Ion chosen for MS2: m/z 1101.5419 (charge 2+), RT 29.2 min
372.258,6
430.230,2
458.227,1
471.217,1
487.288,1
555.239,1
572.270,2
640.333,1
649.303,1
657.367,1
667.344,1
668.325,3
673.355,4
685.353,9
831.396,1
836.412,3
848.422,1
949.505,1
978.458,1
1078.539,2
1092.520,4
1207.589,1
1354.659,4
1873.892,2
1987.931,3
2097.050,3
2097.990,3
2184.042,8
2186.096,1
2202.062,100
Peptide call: LTNENLYFEELYADDPKK (99%)
PTMs: none
Calculated mass: 2201.0528 Da
Precursor mass error: +7.5 ppm
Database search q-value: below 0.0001
From protein: Unconventional myosin-Va (Myo5a, Q99104)
Residues: 1381-1398
Measured neutral mass: 2201.069 Da
Order taken from the database: L1-T2, A13-D14, P16-K18
Labelled peaks:
372.258  y3
430.230  a4
458.227  b4
487.288  y4
555.239  b5-NH3
572.270  b5
667.344  b6-H2O
668.325  b6-NH3
673.355  y6
685.353  b6
831.396  b7-NH3
836.412  y7
848.422  b7
949.505  y8
978.458  b8-NH3
1078.539  y9
1092.520  precursor-H2O^2+
1207.589  y10
1354.659  y11
1873.892  y15
1987.931  y16
2202.062  precursor

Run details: This sample is of Mus musculus origin. Recorded for this sample: material: bone marrow myeloma cells; treatment: immunoprecipitation with anti-YBX1 antibody; extract: YBX1 immunoprecipitate, in-gel trypsin digest. The sample was digested using trypsin. Mass spectrometer Q Exactive HF, fragmentation CID.